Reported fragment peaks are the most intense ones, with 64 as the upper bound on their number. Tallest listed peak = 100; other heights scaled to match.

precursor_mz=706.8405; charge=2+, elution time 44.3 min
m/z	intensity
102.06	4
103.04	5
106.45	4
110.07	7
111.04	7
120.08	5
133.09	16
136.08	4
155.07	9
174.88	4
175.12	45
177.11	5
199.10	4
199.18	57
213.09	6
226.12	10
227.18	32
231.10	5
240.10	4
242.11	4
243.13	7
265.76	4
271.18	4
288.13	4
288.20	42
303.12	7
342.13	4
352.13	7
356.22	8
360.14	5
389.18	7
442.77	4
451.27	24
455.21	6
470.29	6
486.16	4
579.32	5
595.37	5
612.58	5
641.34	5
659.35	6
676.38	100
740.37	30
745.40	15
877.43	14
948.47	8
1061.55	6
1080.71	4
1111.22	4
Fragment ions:
* 175.12 = y1 +R
* 740.37 = y6
* 877.43 = y7 +H
* 948.47 = y8 +A
* 1061.55 = y9 +L
* 352.13 = b3 +GFM[+15.9949]
* 288.13 = b3-CH4SO
* 110.07 = imm H
* 120.08 = imm F
* 136.08 = imm Y
Peptide: GFM[+15.9949]LAHPYGFTR (prob. 0.65)
Measured neutral mass: 1411.666 Da

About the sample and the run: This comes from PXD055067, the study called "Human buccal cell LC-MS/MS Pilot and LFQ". organism=Homo sapiens. Enzyme used for proteolysis: trypsin. The spectra come from Q Exactive HF-X, and fragmentation was by HCD.